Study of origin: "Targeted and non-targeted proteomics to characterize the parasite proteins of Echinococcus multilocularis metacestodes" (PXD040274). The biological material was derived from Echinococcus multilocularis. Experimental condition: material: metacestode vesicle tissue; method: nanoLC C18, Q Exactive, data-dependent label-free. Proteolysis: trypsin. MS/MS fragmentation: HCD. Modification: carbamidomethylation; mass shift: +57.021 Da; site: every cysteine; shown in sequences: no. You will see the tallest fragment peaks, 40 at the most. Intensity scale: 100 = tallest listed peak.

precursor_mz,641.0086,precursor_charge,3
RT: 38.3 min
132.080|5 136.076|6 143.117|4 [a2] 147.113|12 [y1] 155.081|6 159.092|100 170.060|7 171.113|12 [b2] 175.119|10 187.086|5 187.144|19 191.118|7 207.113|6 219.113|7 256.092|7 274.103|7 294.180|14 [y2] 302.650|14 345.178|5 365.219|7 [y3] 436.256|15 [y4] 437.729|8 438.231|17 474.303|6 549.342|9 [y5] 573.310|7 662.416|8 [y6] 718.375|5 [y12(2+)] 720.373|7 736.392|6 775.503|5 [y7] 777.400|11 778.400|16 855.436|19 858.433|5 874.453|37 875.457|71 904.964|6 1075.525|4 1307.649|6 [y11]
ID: IGTDVKEQCDLLIAAFK, confident
Elemental formula: C85H141N21O27S
Precursor error: +0.7 ppm
Intensity explained: 18%
Source protein: Adenylyl cyclase-associated protein (EmuJ_000897100, A0A068YG57)
Position in protein: 67-83
Organism: Echinococcus multilocularis
Stretches of unproven order: I1-G2, T3-V5, E7-D10
Looks chimeric with: FAWPGFGNNIR, 2+, precursor 639.82. Ions: 175.119: y1, 219.113: b2, 573.310: y5, 720.373: y6, 777.400: y7, 874.453: y8